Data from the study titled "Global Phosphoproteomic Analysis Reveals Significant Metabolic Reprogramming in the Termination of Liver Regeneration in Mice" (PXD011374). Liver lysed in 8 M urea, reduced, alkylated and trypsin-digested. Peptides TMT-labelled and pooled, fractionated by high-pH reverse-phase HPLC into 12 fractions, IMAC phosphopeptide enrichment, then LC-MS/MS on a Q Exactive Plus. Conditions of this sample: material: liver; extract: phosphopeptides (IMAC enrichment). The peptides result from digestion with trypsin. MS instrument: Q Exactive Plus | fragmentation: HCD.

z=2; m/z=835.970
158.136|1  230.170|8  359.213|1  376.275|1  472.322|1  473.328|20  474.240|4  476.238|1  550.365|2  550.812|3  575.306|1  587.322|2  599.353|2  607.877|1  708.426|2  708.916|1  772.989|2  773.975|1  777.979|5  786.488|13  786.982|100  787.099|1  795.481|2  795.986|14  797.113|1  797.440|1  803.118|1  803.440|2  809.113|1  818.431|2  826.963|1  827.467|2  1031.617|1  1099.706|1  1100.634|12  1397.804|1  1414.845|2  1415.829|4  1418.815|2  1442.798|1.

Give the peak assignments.
ion	m/z
y1 +K(tmt)	376.28
y2 +P	473.33
y6²⁺	599.35
b1 +(tmt)-E	359.21
b2 +D	474.24
b3 +L	587.32
b5 +SK(tmt)	1031.62
y6-H3PO4²⁺	550.37
y7-H3PO4²⁺	607.88
b6-H3PO4	1100.63
precursor-H3PO4²⁺	786.98
precursor-H2O²⁺	826.96
cleaved tag	230.17
precursor-H2O²⁺+i	827.47

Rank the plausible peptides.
{"(tmt)-EDLSK(tmt)S(ph)PK(tmt)": 0.98}